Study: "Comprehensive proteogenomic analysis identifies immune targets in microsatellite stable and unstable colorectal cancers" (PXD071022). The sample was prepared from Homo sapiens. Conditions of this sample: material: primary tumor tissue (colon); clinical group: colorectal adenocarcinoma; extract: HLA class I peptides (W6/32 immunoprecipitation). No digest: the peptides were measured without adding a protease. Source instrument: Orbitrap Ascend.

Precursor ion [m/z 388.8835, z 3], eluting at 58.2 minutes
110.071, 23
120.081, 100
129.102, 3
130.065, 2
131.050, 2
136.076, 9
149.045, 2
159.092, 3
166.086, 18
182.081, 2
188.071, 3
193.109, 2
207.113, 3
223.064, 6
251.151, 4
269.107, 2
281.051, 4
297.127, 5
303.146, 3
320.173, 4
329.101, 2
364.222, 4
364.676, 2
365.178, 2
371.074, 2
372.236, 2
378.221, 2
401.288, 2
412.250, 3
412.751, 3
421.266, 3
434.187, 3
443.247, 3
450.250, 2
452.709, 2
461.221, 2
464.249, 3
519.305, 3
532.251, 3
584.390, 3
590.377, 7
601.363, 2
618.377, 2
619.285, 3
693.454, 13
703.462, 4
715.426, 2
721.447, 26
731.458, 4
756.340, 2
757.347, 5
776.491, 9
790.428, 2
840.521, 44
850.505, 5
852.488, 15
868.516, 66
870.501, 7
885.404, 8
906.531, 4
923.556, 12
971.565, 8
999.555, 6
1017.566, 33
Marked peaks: 166.086 [y1], 297.127 [y2], 434.187 [y3], 1017.566 [y8], 519.305 [b4], 618.377 [b5], 731.458 [b6], 868.516 [b7], 999.555 [b8], 251.151 [b4-H2O^2+], 850.505 [b7-H2O], 207.113 [a2], 590.377 [a5], 703.462 [a6], 840.521 [a7], 971.565 [a8], 269.107 [HM internal], 372.236 [SRK internal], 110.071 [imm H], 120.081 [imm F]
Potential peptides:
1. FSRKVIHMF, very strong, 99%
Modified residues: none
Precursor error: +1.1 ppm
Share of listed intensity explained: 63%
Bonds covered: 6 of 8
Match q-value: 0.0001
Source protein: 3-keto-steroid reductase/17-beta-hydroxysteroid dehydrogenase 7 (HSD17B7, P56937)
Location: 109-117
Taxon: Homo sapiens
Observed mass: 1163.629 Da
Order not shown by the fragments: S2-K4